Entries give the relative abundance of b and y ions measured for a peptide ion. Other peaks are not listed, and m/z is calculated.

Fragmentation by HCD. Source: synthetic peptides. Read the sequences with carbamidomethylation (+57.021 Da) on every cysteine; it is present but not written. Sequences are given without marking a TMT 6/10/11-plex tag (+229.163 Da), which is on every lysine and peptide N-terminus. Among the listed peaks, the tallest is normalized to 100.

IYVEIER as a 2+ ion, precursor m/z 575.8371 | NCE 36
- 175.119 | 91 = y1
- 304.162 | 2 = y2
- 343.254 | 32 = b1
- 417.246 | 29 = y3
- 506.318 | 30 = b2
- 546.288 | 6 = y4
- 605.386 | 33 = b3
- 645.357 | 10 = y5
- 734.429 | 100 = b4
- 808.420 | 46 = y6
- 847.513 | 29 = b5
- 976.555 | 24 = b6

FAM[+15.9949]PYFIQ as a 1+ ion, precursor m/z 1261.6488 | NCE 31
- 147.076 | 6 = y1
- 260.160 | 5 = y2
- 377.239 | 46 = b1
- 407.229 | 2 = y3
- 448.276 | 100 = b2
- 595.311 | 72 = b3
- 667.345 | 22 = y5
- 692.364 | 6 = b4
- 855.427 | 31 = b5
- 1002.496 | 40 = b6
- 1115.580 | 20 = b7

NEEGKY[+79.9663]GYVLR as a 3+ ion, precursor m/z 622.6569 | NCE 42
- 175.119 | 100 = y1
- 288.203 | 20 = y2
- 344.213 | 25 = b1
- 387.271 | 9 = y3
- 473.256 | 23 = b2
- 508.792 | 16 = b5^2
- 550.335 | 3 = y4
- 602.298 | 16 = b3
- 604.326 | 2 = y7^2
- 607.356 | 8 = y5
- 630.307 | 2 = b6^2
- 632.836 | 11 = y8^2
- 658.818 | 25 = b7^2
- 659.320 | 20 = b4
- 697.358 | 3 = y9^2
- 740.350 | 24 = b8^2
- 761.879 | 4 = y10^2
- 789.884 | 9 = b9^2
- 846.426 | 16 = b10^2
- 850.386 | 6 = y6

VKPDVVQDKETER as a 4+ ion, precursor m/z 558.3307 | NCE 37
- 175.119 | 47 = y1
- 304.162 | 2 = y2
- 329.239 | 16 = b1
- 343.752 | 26 = b2^2
- 405.209 | 13 = y3
- 446.258 | 46 = y5^2
- 449.792 | 100 = b4^2
- 499.326 | 28 = b5^2
- 503.772 | 5 = y6^2
- 534.252 | 3 = y4
- 548.860 | 17 = b6^2
- 566.357 | 8 = b9^3
- 567.801 | 6 = y7^2
- 609.371 | 18 = b10^3
- 612.889 | 5 = b7^2
- 617.335 | 7 = y8^2
- 634.695 | 16 = y12^3
- 643.054 | 7 = b11^3
- 666.870 | 46 = y9^2
- 670.403 | 25 = b8^2
- 686.068 | 27 = b12^3
- 724.383 | 4 = y10^2
- 772.910 | 30 = y11^2
- 891.510 | 4 = y5
- 951.538 | 7 = y12^2
- 1006.537 | 2 = y6
- 1134.595 | 2 = y7
- 1544.812 | 4 = y11

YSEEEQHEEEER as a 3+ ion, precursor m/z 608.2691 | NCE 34
- 175.119 | 42 = y1
- 304.162 | 58 = y2
- 393.234 | 15 = b1
- 414.678 | 70 = y6^2
- 433.204 | 23 = y3
- 478.707 | 4 = y7^2
- 480.266 | 17 = b2
- 543.228 | 5 = y8^2
- 562.247 | 58 = y4
- 566.759 | 28 = b7^2
- 607.750 | 4 = y9^2
- 609.308 | 51 = b3
- 631.280 | 22 = b8^2
- 691.289 | 100 = y5
- 695.802 | 20 = b9^2
- 715.787 | 5 = y11^2
- 738.351 | 67 = b4
- 760.323 | 18 = b10^2
- 824.844 | 6 = b11^2
- 828.348 | 59 = y6
- 867.393 | 68 = b5
- 956.407 | 10 = y7
- 995.452 | 52 = b6
- 1085.449 | 4 = y8

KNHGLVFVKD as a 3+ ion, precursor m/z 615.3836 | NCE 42
- 134.045 | 4 = y1
- 294.218 | 12 = b1^2
- 351.239 | 18 = b2^2
- 419.769 | 37 = b3^2
- 448.279 | 100 = b4^2
- 491.303 | 47 = y2
- 504.821 | 61 = b5^2
- 554.356 | 41 = b6^2
- 587.428 | 14 = b1
- 590.371 | 21 = y3
- 627.890 | 13 = b7^2
- 677.424 | 5 = b8^2
- 701.471 | 9 = b2
- 737.440 | 29 = y4
- 836.508 | 14 = y5
- 838.530 | 3 = b3
- 895.551 | 5 = b4
- 949.592 | 5 = y6
- 1006.613 | 8 = y7
- 1008.635 | 8 = b5